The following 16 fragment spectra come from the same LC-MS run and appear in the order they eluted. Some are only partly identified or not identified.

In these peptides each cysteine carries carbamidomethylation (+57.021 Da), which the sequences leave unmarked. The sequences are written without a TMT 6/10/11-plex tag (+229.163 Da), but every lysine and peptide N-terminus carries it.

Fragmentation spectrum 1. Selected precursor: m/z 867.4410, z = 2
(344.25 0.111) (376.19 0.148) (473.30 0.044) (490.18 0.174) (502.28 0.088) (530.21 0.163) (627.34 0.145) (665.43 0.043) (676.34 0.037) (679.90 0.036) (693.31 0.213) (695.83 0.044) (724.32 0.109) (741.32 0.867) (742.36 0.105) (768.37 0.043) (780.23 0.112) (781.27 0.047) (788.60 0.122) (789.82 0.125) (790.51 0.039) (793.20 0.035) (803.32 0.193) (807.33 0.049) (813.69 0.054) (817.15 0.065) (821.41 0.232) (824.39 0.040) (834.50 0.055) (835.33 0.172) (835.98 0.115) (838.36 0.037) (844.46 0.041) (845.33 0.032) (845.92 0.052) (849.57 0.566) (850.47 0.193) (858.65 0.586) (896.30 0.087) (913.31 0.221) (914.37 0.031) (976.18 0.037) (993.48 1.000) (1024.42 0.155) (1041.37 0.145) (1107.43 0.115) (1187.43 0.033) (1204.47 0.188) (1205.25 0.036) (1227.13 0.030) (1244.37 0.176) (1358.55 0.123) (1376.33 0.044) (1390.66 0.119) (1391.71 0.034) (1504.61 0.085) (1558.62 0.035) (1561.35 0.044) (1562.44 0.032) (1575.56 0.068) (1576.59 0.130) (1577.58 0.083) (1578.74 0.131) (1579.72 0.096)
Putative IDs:
  NWYQGDNHNK (99%)
Formula: C71[13C]8H114N20[15N]2O22
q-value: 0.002
Taxon: Mus musculus
Measured neutral mass: 1732.867 Da
Identified fragments: b6 (993.48); y4 (741.32); precursor-18^2 (858.65); b4 (821.41); y6 (913.31); b3 (693.31); b4-18 (803.32); y8 (1204.47); b8 (1244.37); y2 (490.18); b2 (530.21); y7-17 (1024.42); y1 (376.19); y3 (627.34); y7 (1041.37); b9 (1358.55); y9 (1390.66); b7 (1107.43); b1 (344.25); y4-17 (724.32); y4 iso1 (742.36); a2 (502.28); y6-17 (896.30); y2-17 (473.30); y9^2 (695.83); a3 (665.43); b3-17 (676.34); y5-18 (838.36); a4 (793.20); y9 iso1 (1391.71); y8-17 (1187.43); y6 iso1 (914.37)

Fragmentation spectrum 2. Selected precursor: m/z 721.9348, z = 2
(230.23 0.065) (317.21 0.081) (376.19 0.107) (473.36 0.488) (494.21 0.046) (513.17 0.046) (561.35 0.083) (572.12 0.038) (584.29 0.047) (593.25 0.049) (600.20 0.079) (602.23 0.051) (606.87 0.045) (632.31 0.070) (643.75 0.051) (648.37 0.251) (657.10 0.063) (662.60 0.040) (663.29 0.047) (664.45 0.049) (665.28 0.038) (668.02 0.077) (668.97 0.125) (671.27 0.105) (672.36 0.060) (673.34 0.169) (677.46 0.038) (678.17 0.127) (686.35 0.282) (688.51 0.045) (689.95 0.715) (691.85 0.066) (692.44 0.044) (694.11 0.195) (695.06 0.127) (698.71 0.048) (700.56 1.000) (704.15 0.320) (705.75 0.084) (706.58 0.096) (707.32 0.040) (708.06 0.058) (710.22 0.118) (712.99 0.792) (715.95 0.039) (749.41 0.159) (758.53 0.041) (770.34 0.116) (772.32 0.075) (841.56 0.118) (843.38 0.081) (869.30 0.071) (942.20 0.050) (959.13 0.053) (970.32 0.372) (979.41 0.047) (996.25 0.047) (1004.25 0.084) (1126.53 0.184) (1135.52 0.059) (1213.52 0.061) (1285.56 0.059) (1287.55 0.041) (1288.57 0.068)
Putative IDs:
  SPSVAVAQ[+0.9840]PK (99%)
Formula: C59[13C]8H113N13[15N]2O19
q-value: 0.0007
Taxon: Mus musculus
Measured neutral mass: 1441.855 Da
Identified fragments: precursor-18^2 (712.99); y2 (473.36); b8 (970.32); y9 (1126.53); y4 (673.34); b7 (841.56); b6 (770.34); y1 (376.19); b5 (671.27); y6 (843.38); b1 (317.21); b4 (600.20); y5 (772.32); b5 iso1 (672.36); y3 (602.23); y3-18 (584.29)

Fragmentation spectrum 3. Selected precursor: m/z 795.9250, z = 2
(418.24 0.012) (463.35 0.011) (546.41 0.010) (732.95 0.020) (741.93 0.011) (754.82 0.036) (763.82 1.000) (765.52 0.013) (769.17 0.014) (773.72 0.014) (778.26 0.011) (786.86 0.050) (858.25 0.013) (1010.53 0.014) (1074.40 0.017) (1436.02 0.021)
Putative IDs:
  STVSETFM[+15.9949]SK (80%)
  something unlisted (20%)
Measured neutral mass: 1589.835 Da
Identified fragments: precursor-18^2 (786.86); b2 (418.24)

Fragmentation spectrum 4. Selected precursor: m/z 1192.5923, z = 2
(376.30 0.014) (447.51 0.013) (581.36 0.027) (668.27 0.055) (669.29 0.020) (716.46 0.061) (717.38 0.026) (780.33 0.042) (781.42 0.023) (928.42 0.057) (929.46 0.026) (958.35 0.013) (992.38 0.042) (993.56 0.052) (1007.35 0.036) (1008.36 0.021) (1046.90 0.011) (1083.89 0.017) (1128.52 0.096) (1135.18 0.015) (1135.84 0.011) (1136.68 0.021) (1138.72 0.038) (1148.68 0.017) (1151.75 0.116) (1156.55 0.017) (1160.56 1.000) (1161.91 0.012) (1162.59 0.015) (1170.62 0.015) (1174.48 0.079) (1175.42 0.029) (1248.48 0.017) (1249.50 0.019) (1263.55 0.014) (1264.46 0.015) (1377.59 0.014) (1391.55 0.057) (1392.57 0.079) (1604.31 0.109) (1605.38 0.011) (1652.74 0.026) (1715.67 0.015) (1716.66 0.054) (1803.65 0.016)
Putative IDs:
  TSYSPGGQGAGAQPDM[+15.9949]WAK at M+1 (55%)
  TSYSPGGQGAGAQPDMW[+15.9949]AK at M+1 (30%)
Taxon: Mus musculus
Measured neutral mass: 2383.170 Da (M+1 peak)
Identified fragments (first sequence): b13 (1391.55); b4 (668.27); y6 (992.38); y4 (780.33); b8 (1007.35); b3 (581.36); b8 iso1 (1008.36); b4 iso1 (669.29); b12 (1263.55)

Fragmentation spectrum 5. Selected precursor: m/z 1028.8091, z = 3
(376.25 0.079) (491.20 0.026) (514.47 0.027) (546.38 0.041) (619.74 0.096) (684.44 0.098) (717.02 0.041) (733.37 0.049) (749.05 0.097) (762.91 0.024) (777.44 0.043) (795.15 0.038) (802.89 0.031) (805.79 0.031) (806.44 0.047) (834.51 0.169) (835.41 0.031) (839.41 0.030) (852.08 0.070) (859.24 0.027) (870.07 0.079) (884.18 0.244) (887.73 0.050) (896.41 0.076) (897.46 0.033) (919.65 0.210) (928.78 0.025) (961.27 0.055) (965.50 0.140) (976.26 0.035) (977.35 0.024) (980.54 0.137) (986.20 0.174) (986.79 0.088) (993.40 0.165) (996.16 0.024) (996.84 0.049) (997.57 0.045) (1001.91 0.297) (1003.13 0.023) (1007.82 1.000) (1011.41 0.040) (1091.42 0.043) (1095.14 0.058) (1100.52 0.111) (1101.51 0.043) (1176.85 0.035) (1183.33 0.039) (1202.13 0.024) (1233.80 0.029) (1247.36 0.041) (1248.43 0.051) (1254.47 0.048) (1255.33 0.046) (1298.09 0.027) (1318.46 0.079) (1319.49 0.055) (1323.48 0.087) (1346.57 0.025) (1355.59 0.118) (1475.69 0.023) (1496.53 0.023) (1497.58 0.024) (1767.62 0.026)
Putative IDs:
  VTYM[+15.9949]VHDFEEGGGVAMGM[+31.9898]YNQDK (60%)
  VTYM[+15.9949]VHDFEEGGGVAM[+31.9898]GMYNQDK (30%)
Taxon: Mus musculus
Measured neutral mass: 3083.405 Da
Identified fragments (first sequence): b14^2 (884.18); b15^2 or y22^3 (919.65); b13^2 (834.51); b9^2 (684.44); b10^2 (749.05); b8^2 (619.74); y1 (376.25); y9 (1318.46); y5 (896.41); b18^2 (1095.14); y9 iso1 (1319.49); y4 (733.37); y16^2 (997.57); b7 (1091.42); b11^2 (777.44); y8 (1247.36); b7^2 (546.38); y13^2 (795.15); y5 iso1 (897.46); b12^2 (805.79); b5 (839.41); b20^2 (1233.80); y2 (491.20); b10 iso1 (1497.58); b10 (1496.53)

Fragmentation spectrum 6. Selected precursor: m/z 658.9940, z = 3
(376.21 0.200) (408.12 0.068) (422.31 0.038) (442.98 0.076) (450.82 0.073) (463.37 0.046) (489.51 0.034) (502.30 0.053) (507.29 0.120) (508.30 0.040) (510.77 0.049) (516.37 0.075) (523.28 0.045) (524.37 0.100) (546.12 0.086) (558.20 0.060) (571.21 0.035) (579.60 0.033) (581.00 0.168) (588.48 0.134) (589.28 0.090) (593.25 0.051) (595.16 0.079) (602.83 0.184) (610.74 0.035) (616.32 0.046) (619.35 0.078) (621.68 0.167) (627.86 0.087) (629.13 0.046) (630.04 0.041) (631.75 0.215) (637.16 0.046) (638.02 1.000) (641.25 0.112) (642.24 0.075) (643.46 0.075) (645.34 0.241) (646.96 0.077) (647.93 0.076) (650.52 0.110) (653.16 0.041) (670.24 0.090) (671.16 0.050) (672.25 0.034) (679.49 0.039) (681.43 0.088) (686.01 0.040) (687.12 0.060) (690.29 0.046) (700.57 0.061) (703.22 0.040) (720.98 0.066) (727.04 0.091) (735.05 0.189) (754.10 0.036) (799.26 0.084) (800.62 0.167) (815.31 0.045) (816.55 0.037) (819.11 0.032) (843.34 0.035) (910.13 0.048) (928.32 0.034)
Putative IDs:
  LMESH[+15.9949]GFEEYMK (45%)
  LM[+15.9949]ESHGFEEYMK (20%)
  LMESHGFEEYM[+15.9949]K (10%)
  something unlisted (25%)
Measured neutral mass: 1973.960 Da
Identified fragments (first sequence): y1 (376.21); b10^2 (735.05); b11^2 (800.62); y2 (507.29); b7^2 (524.37); y3 (670.24); y4 (799.26); y3 iso1 (671.16); b4 (690.29); y2 iso1 (508.30); b5 (843.34); y5 (928.32)

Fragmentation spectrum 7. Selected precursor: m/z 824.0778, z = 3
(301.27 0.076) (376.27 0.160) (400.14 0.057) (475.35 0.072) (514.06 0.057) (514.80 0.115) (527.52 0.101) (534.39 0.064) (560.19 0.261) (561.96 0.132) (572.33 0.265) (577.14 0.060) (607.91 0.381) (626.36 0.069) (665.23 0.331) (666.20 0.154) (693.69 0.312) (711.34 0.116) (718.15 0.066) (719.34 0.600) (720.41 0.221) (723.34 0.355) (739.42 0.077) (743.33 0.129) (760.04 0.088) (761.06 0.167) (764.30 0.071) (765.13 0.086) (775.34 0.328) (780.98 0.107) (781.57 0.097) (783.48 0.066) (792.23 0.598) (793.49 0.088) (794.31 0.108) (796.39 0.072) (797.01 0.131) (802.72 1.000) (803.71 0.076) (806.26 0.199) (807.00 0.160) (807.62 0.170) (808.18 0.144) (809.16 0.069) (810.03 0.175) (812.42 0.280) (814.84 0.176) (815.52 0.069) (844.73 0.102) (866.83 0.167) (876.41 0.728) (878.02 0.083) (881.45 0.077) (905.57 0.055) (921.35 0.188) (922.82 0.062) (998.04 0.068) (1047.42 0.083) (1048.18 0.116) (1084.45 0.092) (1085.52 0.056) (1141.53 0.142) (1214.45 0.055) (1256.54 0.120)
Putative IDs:
  CVHLAAM[+15.9949]DAN[+0.9840]GYSDPFVK (98%)
Formula: C103[13C]8H170N24[15N]2O33S2
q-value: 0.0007
Taxon: Mus musculus
Measured neutral mass: 2469.212 Da
Identified fragments: b14^2 (876.41); y4 (719.34); b5-18 (792.23); b9^2 (607.91); b10^2 (665.23); b12^2 (775.34); b11^2 (693.69); b8^2 (572.33); y4 iso1 (720.41); y6 (921.35); y14^2 (866.83); y1 (376.27); y8 (1141.53); y9 (1256.54); a4 (711.34); b17^2 (1048.18); b7^2 (514.80); y7 (1084.45); b4 (739.42); b6 (881.45); y2 (475.35); b3 (626.36); y15^2 (922.82); y7 iso1 (1085.52); b9 (1214.45)

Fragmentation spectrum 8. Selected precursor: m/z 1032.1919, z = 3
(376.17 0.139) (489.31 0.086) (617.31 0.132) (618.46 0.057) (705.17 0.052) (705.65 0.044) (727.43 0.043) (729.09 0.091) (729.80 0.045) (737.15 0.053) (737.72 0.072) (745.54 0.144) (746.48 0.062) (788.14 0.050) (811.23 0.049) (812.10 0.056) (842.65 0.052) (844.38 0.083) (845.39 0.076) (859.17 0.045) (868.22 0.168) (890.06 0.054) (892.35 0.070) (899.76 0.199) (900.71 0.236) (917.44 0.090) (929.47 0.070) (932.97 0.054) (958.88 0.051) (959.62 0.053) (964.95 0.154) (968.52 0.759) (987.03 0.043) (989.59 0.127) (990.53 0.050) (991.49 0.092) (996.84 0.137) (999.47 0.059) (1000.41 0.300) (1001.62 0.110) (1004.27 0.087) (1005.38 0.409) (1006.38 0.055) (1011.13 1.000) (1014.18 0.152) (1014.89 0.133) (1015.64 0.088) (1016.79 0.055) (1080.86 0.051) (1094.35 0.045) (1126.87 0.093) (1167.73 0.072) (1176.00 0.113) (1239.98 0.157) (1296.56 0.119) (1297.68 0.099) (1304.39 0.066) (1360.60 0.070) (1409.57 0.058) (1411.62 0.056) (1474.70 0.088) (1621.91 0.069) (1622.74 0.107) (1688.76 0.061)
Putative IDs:
  RGFEVVYM[+31.9898]TEPIDEYCVQQLK (85%)
  something unlisted (15%)
Formula: C132[13C]8H218N30[15N]2O42S2
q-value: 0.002
Taxon: Mus musculus
Measured neutral mass: 3093.554 Da
Identified fragments: b13^2 (899.76); b18^2 (1239.98); b14^2 (964.95); y4 (745.54); y1 (376.17); y3 (617.31); y8 (1296.56); b17^2 (1176.00); y8 iso1 (1297.68); b6 (917.44); y2 (489.31); y5 (844.38); b20^2 (1360.60); y4 iso1 (746.48); y3 iso1 (618.46); y9 (1411.62); b10^2 (737.15); y11^2 (811.23); y4-18 (727.43)

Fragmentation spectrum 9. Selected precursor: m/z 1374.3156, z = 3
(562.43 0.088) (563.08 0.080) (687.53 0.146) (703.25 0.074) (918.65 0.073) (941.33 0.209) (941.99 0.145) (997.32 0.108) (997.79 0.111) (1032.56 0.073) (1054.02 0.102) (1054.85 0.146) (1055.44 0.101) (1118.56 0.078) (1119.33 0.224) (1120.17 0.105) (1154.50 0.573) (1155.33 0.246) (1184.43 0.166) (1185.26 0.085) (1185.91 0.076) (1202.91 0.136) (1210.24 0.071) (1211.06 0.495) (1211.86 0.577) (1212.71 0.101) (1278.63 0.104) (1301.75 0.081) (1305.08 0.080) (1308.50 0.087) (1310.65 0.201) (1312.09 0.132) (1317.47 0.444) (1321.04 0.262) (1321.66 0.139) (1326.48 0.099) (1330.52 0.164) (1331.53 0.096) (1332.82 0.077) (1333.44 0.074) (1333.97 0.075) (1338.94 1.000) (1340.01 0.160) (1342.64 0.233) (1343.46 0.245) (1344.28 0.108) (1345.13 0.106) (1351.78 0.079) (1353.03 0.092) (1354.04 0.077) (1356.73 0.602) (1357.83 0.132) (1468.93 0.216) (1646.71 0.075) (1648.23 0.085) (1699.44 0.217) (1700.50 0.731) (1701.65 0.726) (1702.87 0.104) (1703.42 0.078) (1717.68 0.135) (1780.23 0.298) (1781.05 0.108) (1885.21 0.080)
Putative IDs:
  ITNEPTGGSGATGN[+0.9840]CPHLLEAIPCEEPSCYDWK at M+1 (45%)
  ITNEPTGGSGATGNCPHLLEAIPCEEPSCYDWK at M+2 (35%)
  something unlisted (20%)
Measured neutral mass: 4119.925 Da (M+1 peak)
Identified fragments (first sequence): b21^2 (1154.50); b22^2 (1211.06); y19^2 (1317.47); b31^2 (1780.23); b20^2 (1119.33); y11 (1699.44); b26^2 (1468.93); b17^2 (941.33); y7 (1184.43); b24-18^2 (1330.52); y29^2 (1717.68); b18^2 (997.79); y2 (562.43); y7 iso1 (1185.26)

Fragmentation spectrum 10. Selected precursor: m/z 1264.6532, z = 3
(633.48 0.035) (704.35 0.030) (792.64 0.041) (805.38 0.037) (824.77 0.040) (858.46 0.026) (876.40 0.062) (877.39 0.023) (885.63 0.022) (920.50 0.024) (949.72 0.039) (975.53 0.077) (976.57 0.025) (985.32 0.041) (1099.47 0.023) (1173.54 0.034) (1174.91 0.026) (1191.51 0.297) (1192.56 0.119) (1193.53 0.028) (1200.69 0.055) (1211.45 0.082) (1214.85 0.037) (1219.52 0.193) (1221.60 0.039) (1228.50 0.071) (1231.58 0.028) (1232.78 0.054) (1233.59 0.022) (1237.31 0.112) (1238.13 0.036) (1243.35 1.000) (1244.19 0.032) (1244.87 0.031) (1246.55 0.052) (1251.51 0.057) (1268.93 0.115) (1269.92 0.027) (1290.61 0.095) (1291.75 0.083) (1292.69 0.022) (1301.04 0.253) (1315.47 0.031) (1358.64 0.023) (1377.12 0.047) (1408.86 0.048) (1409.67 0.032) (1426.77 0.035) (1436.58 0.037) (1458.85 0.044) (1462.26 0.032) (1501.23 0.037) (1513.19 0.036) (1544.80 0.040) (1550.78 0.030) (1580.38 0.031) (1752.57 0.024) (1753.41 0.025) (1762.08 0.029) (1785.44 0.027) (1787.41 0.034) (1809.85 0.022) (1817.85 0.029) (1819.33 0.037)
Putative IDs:
  SGASTATAVTDVPSGN[+0.9840]LAGAGEAGKLEEVM[+15.9949]QELR (50%)
  SGASTATAVTDVPSGNLAGAGEAGKLEEVM[+15.9949]Q[+0.9840]ELR (5%)
  something unlisted (45%)
Measured neutral mass: 3790.938 Da
Identified fragments (first sequence): b11 (1191.51); y23^2 (1301.04); b11 iso1 (1192.56); b12 (1290.61); b12 iso1 (1291.75); b9 (975.53); b8 (876.40); y22^2 (1251.51); y26^2 (1458.85); y28^2 (1544.80); b28^2 (1501.23); b7 (805.38); b5 (633.48); b11-18 (1173.54); y29^2 (1580.38); b6 (704.35); b29^2 (1550.78); b8-18 (858.46); b9 iso1 (976.57); y7 (920.50); b8 iso1 (877.39); y24^2 (1358.64)

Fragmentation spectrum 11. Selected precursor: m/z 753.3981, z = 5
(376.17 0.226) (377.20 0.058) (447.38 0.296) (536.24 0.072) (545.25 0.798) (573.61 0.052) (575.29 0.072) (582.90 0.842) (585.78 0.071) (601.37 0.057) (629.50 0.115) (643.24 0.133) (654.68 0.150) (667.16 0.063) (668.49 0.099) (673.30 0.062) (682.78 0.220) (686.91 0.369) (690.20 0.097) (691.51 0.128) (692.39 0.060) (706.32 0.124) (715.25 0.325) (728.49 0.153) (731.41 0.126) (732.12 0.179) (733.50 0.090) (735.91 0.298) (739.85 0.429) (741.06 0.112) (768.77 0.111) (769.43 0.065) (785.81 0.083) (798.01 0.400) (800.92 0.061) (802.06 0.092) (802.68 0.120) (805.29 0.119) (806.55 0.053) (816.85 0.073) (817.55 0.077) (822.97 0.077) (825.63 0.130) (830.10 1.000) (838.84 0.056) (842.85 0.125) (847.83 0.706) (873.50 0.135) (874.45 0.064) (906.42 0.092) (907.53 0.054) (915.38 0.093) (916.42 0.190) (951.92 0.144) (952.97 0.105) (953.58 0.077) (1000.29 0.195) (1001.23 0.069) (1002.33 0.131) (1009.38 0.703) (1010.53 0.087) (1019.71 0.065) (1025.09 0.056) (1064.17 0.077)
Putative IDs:
  KMDEYVASLHLPSFDAHLTELTDDQAK at M+1 (98%)
Formula: C159[13C]12H268N37[15N]3O52S
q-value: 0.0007
Taxon: Mus musculus
Measured neutral mass: 3761.954 Da (M+1 peak)
Identified fragments: y16^2 (1009.38); y2 (447.38); y1 (376.17); b11^2 (873.50); y5 (805.29); y4 (690.20); b20^3 (915.38); y6 (906.42); y3 (575.29); y7 (1019.71); y1 iso1 (377.20); y6 iso1 (907.53)

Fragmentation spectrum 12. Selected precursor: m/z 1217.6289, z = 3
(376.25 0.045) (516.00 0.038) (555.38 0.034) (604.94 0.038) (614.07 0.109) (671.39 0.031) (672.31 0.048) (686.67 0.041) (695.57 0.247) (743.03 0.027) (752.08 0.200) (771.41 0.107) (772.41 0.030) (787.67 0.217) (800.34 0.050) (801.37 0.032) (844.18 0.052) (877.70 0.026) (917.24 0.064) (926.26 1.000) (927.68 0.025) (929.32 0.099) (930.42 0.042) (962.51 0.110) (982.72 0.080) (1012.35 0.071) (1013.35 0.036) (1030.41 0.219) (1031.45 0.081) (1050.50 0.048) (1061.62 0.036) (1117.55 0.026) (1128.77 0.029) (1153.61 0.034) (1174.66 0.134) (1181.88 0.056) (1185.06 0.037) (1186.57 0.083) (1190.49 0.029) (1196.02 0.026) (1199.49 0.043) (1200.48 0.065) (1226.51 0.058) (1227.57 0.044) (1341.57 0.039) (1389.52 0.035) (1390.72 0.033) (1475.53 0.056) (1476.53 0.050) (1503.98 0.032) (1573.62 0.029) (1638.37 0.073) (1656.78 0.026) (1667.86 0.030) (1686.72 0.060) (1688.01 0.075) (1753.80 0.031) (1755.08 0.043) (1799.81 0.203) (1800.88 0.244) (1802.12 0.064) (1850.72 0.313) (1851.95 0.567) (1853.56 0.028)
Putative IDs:
  SPEEGAETPVYLALLPPDAEGPHGQFVQDK at M+1 (80%)
  something unlisted (20%)
Measured neutral mass: 3649.865 Da (M+1 peak)
Identified fragments: y15^2 (926.26); y15 (1850.72); b11^2 (695.57); b15 iso1 (1800.88); b8 (1030.41); b15 (1799.81); b12^2 (752.08); b21-18^2 (1174.66); y12^2 (771.41); b7 (929.32); b8 iso1 (1031.45); b8-18 (1012.35); b14 (1686.72); b10 (1226.51); b6 (800.34); b4 (672.31); y7 (1050.50); y1 (376.25); b10 iso1 (1227.57); b7 iso1 (930.42); y10 (1341.57); b8-18 iso1 (1013.35); b11 (1389.52); b6 iso1 (801.37); y10^2 (671.39); y14 (1753.80); b13 (1573.62); y13 (1656.78)

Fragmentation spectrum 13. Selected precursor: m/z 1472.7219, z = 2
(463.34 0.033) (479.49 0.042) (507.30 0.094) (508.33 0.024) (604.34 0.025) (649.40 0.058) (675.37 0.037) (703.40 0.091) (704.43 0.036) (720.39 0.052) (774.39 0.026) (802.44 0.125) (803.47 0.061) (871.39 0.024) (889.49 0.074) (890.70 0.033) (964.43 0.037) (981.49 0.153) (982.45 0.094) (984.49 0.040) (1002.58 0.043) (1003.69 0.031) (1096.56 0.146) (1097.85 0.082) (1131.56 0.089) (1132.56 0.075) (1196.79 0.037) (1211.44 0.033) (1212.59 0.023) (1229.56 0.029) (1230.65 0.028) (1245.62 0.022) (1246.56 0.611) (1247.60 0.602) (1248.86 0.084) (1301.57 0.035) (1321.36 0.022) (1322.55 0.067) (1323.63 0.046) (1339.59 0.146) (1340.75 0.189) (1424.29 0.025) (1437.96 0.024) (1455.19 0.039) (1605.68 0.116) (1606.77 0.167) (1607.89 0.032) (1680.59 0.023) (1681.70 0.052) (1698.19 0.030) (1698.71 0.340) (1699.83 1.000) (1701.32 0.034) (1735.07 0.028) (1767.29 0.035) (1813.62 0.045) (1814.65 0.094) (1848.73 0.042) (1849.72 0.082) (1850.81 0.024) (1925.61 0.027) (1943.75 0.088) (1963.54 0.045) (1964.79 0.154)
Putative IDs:
  NYPVVSIEDPFDQDDW[+3.9949]AAWSK (90%)
Formula: C129[13C]8H196N28[15N]2O42
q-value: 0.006
Taxon: Mus musculus
Measured neutral mass: 2943.429 Da
Identified fragments: b9 (1246.56); b9 iso1 (1247.60); y12 (1698.71); y6 (981.49); y7 (1096.56); y9 (1339.59); b5 (802.44); b12 (1605.68); y6 iso1 (982.45); b2 (507.30); b4 (703.40); b8 (1131.56); b8 iso1 (1132.56); b6 (889.49); y9-17 (1322.55); b5 iso1 (803.47); y3 (649.40); y4 (720.39); y12-17 (1681.70); y9-17 iso1 (1323.63); b7 (1002.58); b14 (1848.73); b7-18 (984.49); a4 (675.37); y6-17 (964.43); b4 iso1 (704.43); y8 (1211.44); y2 (463.34); b7 iso1 (1003.69); b9-17 (1229.56); b9-17 iso1 (1230.65); b3 (604.34); b6-18 (871.39); b2 iso1 (508.33); y8 iso1 (1212.59)

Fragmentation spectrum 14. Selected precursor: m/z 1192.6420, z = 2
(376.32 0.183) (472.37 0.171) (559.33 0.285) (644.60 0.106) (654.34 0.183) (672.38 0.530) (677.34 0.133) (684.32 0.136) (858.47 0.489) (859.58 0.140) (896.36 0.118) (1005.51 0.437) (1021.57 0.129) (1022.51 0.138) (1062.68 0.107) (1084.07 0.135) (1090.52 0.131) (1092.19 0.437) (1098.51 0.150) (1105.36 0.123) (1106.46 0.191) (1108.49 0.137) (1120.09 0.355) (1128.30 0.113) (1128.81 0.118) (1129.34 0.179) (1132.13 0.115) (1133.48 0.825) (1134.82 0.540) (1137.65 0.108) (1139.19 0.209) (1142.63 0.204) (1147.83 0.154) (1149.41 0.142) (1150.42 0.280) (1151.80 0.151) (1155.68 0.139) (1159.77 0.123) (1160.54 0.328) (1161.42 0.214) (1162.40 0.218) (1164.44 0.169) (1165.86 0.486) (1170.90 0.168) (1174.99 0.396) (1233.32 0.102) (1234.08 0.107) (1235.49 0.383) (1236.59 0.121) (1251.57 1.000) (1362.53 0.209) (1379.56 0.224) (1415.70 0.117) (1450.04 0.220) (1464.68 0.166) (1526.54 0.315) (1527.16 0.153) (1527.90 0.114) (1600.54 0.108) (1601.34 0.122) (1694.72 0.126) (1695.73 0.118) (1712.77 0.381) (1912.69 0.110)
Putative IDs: not identified
Measured neutral mass: 2383.269 Da

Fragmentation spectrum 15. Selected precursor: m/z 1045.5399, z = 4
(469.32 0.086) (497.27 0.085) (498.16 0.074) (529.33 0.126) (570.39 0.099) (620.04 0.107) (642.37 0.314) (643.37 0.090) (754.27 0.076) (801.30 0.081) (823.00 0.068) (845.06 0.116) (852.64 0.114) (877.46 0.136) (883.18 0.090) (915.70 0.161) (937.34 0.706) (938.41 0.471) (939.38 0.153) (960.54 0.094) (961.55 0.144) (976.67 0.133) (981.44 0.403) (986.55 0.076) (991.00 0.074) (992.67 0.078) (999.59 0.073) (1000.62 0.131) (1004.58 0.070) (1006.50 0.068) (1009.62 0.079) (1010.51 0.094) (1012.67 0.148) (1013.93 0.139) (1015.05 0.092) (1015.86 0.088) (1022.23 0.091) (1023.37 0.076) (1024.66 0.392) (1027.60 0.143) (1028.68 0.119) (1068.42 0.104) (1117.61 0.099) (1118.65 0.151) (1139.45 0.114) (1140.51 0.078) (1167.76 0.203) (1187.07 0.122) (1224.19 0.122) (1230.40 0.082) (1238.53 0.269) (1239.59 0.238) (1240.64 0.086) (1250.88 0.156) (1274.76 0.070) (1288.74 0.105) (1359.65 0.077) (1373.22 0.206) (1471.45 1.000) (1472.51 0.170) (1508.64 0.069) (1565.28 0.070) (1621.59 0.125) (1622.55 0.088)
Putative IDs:
  SPDIPLSAEVPTEEN[+0.9840]LSLHIQEDLSALLPEEAQAHR (55%)
  SPDIPLSAEVPTEENLSLHIQEDLSALLPEEAQAHR at M+1 (30%)
  something unlisted (15%)
Taxon: Mus musculus
Measured neutral mass: 4178.130 Da
Identified fragments (first sequence): y26^2 (1471.45); y8 (937.34); y8 iso1 (938.41); y26^3 (981.44); b4 (642.37); b10 (1238.53); b10 iso1 (1239.59); b23^2 (1373.22); b3 (529.33); b28^2 (1621.59); b20^2 (1187.07); b9 (1139.45); b9^2 (570.39); y17^2 (960.54); b8 (1010.51); b4 iso1 (643.37); y8^2 (469.32); b9 iso1 (1140.51); b27^2 (1565.28); b26^2 (1508.64)

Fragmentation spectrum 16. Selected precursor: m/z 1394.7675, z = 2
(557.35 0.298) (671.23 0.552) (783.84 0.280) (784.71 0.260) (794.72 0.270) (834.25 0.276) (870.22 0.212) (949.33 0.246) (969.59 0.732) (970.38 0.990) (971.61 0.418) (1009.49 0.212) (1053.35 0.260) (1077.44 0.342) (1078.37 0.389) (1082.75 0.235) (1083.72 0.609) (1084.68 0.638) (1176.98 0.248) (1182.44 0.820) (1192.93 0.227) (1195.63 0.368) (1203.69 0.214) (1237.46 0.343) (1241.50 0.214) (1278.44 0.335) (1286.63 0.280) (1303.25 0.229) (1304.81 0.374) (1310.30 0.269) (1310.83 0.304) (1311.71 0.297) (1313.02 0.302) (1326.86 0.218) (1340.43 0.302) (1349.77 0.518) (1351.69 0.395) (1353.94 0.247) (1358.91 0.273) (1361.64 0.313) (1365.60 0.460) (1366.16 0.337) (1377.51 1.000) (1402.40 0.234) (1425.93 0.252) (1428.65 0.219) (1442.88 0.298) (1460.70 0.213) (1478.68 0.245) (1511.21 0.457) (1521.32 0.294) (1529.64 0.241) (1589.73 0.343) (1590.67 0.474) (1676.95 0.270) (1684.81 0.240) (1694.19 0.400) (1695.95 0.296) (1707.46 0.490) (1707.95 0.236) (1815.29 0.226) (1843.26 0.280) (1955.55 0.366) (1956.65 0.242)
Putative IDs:
  VVELLADIVQNSSLEDSQ[+0.9840]IEK (40%)
  something unlisted (60%)
Measured neutral mass: 2787.520 Da
Identified fragments: b7 (969.59); y10 (1365.60); y7 (1078.37); y9 (1278.44); b3 (557.35); y5 (834.25); y6 (949.33); b8 (1082.75)

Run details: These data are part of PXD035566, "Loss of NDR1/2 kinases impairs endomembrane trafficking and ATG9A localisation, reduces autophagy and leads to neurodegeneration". The sample was prepared from Mus musculus. Sample conditions: strain: C57BL/6J background; material: hippocampus; time: postnatal day 20; extract: total proteome (phospho-enrichment flow-through), high-pH reversed-phase fraction; tmt mix: 5 control and 5 Ndr1/2 double knockout hippocampi; fraction: high-pH fraction 4. The peptides come from proteins digested with trypsin. Fragmentation: CID; instrument: Orbitrap Eclipse. Fragment tolerance: 0.5 m/z.